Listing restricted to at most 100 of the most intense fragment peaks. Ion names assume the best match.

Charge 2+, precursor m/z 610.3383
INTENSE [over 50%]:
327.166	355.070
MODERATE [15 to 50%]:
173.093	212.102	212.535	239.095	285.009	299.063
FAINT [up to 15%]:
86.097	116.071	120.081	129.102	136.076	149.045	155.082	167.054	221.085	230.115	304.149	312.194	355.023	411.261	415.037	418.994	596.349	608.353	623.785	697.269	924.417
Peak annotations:
imm L/I: 86.097
y1: 116.071
y2-H2O: 155.082
y2: 173.093
y3-H2O: 212.102
y3: 230.115
b3: 312.194
y4: 327.166
b4: 411.261
b6: 596.349
Candidates, best first:
* TPIVGQPSIPGGP (secure)
PTMs: none
Molecular formula: C55H90N14O17
Theoretical neutral mass: 1218.6608 Da
Mass error: +1.0 ppm
Backbone bonds with an ion: 7 of 12
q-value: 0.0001
Protein: Alpha-2-HS-glycoprotein (AHSG, P12763)
Residues: 334-346
Termini: one end was not made by the enzyme

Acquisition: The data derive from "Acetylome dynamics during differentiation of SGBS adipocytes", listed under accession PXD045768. Organism(s): Homo sapiens. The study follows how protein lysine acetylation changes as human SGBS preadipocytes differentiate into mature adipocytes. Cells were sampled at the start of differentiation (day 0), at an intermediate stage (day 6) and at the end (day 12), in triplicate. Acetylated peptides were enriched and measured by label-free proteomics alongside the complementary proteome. The sample: strain: SGBS; material: differentiating adipocytes (cells); treatment: adipogenic differentiation; extract: acetyl-lysine immunoaffinity enriched peptides. Proteolysis was carried out with trypsin. The measurements were made on Q Exactive HF.